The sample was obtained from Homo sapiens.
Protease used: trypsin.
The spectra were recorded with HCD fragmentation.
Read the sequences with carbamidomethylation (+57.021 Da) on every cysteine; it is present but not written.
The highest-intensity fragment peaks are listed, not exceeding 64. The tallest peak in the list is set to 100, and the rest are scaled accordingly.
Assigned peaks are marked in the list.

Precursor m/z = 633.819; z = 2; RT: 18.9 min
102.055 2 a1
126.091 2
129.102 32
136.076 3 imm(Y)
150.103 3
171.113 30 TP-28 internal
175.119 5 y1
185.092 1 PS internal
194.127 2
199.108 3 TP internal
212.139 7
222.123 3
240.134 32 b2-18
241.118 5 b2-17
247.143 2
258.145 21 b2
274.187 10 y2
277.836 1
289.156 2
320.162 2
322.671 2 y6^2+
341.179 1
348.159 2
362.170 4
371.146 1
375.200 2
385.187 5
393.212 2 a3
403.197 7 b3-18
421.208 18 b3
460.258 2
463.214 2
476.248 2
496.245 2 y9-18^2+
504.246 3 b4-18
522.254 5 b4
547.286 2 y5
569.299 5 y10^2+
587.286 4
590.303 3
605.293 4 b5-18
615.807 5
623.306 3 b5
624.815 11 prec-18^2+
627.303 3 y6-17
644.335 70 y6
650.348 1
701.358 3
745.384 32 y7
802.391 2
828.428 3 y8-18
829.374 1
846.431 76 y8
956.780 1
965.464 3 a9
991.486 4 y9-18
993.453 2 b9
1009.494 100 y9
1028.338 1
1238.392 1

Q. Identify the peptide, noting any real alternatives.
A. [+42.0106]-SKYTTPSGEVR - 0.99

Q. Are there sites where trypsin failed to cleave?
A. Missed sites: 1, after K2.